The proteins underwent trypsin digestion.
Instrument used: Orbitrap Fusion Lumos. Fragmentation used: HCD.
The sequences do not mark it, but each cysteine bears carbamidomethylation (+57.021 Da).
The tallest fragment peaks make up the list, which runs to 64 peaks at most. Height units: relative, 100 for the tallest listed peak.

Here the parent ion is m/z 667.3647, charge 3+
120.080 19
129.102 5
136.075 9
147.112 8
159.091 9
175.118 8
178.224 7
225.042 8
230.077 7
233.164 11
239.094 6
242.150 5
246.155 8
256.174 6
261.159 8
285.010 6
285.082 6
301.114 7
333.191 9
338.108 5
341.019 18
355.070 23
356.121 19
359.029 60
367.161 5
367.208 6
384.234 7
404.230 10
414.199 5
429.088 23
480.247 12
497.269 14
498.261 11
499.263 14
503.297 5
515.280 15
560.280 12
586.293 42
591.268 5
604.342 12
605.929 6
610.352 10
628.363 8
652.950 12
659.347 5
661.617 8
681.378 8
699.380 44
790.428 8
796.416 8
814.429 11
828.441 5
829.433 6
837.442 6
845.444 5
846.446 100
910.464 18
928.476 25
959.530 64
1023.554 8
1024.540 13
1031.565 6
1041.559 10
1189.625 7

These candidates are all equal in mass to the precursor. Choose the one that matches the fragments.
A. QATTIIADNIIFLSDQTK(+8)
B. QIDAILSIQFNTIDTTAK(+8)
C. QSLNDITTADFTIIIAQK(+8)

A

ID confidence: 0.99
Peak identities: 846.446 y7, 959.530 y8, 699.380 y6, 586.293 y5, 928.476 b9, 120.080 F immonium, 910.464 b9-H2O, 515.280 b5, 499.263 y4, 497.269 b5-H2O, 1024.540 b10-NH3, 814.429 b8, 498.261 b5-NH3, 233.164 IF-CO internal, 1041.559 b10, 610.352 b6-H2O, 261.159 IF internal, 796.416 b8-H2O, 628.363 b6, 1023.554 b10-H2O, 384.234 y3, 301.114 ADN internal, 230.077 DN internal, 256.174 y2, 367.208 y3-NH3, 414.199 IADN internal, 828.441 y7-H2O